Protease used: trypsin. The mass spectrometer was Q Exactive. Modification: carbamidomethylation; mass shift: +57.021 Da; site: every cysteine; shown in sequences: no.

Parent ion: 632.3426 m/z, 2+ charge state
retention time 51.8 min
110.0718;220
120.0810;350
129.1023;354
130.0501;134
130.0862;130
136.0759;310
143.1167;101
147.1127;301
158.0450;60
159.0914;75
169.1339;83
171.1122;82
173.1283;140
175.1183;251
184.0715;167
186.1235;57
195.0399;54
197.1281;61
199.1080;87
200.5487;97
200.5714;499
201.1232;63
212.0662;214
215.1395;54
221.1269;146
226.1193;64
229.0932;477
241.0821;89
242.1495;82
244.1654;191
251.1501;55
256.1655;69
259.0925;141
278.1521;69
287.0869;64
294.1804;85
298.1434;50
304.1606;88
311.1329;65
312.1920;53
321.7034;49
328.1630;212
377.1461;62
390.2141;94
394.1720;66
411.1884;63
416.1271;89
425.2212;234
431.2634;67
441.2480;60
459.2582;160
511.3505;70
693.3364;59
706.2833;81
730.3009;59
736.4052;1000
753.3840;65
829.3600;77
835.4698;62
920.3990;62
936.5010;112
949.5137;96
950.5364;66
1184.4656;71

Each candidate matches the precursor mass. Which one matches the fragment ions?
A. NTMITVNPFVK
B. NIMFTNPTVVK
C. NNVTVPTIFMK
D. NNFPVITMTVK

NNVTVPTIFMK, listed as C. Count the b and y ions that match: 1 for A, 1 for B, 7 for C and 2 for D.

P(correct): 0.99
Peak identities:
147.1127: y1
278.1521: y2
425.2212: y3
736.4052: y6
835.4698: y7
229.0932: b2
328.1630: b3
129.1023: y1-H2O
130.0862: y1-NH3
212.0662: b2-NH3
311.1329: b3-NH3
294.1804: internal-PTI-H2O
312.1920: internal-PTI
459.2582: internal-PTIF
120.0810: imm F